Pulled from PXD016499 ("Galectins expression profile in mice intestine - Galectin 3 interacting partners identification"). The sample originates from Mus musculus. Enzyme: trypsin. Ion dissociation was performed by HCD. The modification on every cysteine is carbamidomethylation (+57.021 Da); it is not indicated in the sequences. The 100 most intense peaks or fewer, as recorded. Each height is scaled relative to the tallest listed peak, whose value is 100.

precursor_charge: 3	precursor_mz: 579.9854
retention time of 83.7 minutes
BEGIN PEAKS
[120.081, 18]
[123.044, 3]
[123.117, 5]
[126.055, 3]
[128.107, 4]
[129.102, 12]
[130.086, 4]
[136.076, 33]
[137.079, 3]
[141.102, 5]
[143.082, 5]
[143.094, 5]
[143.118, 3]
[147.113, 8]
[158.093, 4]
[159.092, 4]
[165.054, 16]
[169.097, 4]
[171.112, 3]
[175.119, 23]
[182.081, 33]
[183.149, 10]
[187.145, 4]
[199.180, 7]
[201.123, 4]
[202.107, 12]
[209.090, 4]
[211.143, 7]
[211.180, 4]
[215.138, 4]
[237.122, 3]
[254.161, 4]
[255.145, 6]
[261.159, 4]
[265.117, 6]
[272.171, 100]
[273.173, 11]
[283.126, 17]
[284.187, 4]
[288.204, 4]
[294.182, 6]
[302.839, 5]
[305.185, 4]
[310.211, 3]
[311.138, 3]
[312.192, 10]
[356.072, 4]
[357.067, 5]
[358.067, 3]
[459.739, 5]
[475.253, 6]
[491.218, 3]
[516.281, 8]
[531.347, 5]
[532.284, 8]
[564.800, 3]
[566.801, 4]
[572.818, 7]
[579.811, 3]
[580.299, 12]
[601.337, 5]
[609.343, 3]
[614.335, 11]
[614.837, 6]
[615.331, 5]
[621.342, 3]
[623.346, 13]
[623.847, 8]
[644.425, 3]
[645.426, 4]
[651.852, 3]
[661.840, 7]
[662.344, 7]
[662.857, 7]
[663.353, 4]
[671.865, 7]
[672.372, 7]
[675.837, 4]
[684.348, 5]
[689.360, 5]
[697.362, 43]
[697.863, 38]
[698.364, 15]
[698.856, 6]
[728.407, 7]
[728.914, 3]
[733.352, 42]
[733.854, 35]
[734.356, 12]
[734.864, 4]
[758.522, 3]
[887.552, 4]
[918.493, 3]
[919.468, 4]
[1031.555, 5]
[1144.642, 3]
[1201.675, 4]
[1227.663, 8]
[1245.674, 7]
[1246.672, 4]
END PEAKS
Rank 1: KEEDRLFILTPLTY
P(correct): 0.99
Modifications: none; Calculated mass: 1736.9349 Da; Precursor error: -0.3 ppm; Cleavages seen: 7 of 13; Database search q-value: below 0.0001; Taxon: Mus musculus; Neutral mass: 1736.934 Da
Ions assigned:
imm Y: 136.076
y1+: 182.081
imm F: 120.081
y2+: 283.126
b10++: 623.346
b10-H2O++: 614.335
internal LTP: 312.192
b8++: 516.281
internal DRLF: 532.284
b10++ isotope: 623.847
b10-H2O+: 1227.663
b11-H2O++: 662.857
b11++: 671.865
b10+: 1245.674
b12++: 728.407
b11++ isotope: 672.372
b9++: 572.818
b10-H2O++ isotope: 614.837
y2-H2O+: 265.117
y4-H2O+: 475.253
internal LTP-H2O: 294.182
b8+: 1031.555
b7++: 459.739
b11-H2O++ isotope: 663.353
b10+ isotope: 1246.672
b12++ isotope: 728.914
imm Y isotope: 137.079
b9+: 1144.642